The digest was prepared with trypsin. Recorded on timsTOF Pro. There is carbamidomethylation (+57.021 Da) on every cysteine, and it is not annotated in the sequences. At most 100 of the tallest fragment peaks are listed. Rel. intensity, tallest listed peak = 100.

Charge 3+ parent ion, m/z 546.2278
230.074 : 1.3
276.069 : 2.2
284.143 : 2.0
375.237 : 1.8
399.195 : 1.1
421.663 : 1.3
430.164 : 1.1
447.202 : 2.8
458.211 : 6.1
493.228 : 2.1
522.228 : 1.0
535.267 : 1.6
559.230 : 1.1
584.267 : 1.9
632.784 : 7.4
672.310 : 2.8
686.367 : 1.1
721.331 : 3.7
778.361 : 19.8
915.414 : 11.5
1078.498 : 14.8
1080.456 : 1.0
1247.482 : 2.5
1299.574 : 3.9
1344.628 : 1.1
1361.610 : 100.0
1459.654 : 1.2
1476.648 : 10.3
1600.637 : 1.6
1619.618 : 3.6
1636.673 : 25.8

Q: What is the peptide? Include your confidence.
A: CDPWYHGADCSLR
Confidence: confident

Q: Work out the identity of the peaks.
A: 1361.610: y11, 1636.673: parent, 778.361: y7, 915.414: y8, 1476.648: y12, 632.784: y10^2+, 458.211: y8^2+, 721.331: y6, 672.310: y11-H2O^2+, 447.202: int(PWY), 276.069: b2, 284.143: int(PW), 584.267: int(PWYH), 375.237: y3, 535.267: y4, 430.164: b6^2+

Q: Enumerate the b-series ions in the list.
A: b2 and b6.

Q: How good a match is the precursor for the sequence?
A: The deviation from the calculated m/z of 546.2259 is +3.5 ppm.